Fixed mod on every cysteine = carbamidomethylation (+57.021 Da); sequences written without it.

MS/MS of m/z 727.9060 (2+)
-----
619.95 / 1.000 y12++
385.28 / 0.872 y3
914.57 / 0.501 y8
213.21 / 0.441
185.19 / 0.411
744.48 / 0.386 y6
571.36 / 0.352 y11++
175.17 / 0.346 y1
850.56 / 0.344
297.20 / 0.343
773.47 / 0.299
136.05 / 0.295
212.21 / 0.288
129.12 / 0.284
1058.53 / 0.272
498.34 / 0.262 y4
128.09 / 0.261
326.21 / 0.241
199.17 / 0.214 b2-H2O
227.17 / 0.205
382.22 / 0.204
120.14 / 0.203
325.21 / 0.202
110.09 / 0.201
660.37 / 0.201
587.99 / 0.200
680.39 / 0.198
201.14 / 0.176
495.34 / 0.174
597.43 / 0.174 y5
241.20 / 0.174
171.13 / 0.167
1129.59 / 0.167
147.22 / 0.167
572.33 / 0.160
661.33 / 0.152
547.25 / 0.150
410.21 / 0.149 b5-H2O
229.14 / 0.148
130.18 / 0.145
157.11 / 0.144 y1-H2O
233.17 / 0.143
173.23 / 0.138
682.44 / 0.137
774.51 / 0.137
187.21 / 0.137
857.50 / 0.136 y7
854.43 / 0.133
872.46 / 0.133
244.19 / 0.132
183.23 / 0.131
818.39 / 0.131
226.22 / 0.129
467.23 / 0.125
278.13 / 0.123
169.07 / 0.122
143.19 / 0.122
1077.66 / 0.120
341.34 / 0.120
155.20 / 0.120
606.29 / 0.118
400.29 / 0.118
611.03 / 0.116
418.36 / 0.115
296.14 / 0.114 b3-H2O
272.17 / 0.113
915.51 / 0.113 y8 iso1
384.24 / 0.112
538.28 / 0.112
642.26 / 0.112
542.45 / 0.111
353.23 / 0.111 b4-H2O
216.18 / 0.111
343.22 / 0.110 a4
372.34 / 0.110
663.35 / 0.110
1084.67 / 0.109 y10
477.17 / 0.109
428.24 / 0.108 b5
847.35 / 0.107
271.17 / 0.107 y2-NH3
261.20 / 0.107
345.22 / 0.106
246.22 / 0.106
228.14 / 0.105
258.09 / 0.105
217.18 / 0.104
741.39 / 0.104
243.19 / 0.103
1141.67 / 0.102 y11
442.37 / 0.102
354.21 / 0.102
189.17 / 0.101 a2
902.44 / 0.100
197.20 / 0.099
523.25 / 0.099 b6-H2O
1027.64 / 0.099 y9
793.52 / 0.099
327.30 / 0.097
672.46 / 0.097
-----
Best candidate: ESPGGLGIM[Oxidation]VIPLR
ID confidence: almost certain, 99%
Chemical formula: C64H111N17O19S | Precursor mass error: +0.8 ppm | Explained intensity: 32% | Cleavages seen: 11 of 13 | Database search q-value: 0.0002 | From protein: Putative DNA-directed RNA polymerase beta subunit 1 (SPN3US_0023, G5DEB6) | Observed mass: 1453.797 Da | Order not fixed by the main ion series: E1-S2, P12-L13

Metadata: Sample organism: Salmonella phage SPN3US. Recorded for this sample: material: cells; medium: M9CA medium with glucose. Protein digestion was performed with trypsin. Data were collected on Orbitrap Fusion Lumos. Fragment masses are of low resolution, good to about 0.5 m/z.